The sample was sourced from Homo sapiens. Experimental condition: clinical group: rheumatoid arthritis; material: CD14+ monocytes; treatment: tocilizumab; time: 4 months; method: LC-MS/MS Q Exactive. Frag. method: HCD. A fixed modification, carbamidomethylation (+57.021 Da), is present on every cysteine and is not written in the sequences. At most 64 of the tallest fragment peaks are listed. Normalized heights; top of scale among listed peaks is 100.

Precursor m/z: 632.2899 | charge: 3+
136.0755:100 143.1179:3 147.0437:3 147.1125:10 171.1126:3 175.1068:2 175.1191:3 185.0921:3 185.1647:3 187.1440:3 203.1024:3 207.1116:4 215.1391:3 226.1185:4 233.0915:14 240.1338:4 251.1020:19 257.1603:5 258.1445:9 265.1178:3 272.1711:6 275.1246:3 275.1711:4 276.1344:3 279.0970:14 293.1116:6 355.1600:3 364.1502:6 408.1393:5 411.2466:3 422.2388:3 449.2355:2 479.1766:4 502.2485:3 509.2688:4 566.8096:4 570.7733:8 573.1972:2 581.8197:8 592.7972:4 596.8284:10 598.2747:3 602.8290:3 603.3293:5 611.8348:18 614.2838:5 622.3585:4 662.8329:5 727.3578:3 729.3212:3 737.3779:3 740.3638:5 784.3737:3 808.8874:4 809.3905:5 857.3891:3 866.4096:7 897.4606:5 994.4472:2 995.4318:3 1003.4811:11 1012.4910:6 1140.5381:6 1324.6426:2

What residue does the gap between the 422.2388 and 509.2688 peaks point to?
The gap is 87.0300, which matches serine (S), residue mass 87.0320.

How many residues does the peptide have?
A total of 15 residues.

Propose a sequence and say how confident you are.
YDYEAIHHEDLSFQK
Estimated probability: 99%

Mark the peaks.
136.0755 immonium Y; 147.1125 y1; 251.1020 a2; 257.1603 y2-H2O; 258.1445 y2-NH3; 265.1178 internal-YE-CO; 275.1246 internal-HH; 275.1711 y2; 276.1344 internal-FQ; 279.0970 b2; 293.1116 internal-YE; 364.1502 internal-YEA; 408.1393 internal-DYE; 422.2388 y3; 479.1766 internal-DYEA; 502.2485 y8(2+); 509.2688 y4; 570.7733 y9(2+); 622.3585 y5; 662.8329 y11(2+); 727.3578 y12(2+); 737.3779 y6; 808.8874 y13(2+); 809.3905 y13(2+) 13C; 857.3891 y14-H2O(2+); 1003.4811 y8; 1140.5381 y9

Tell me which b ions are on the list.
b2.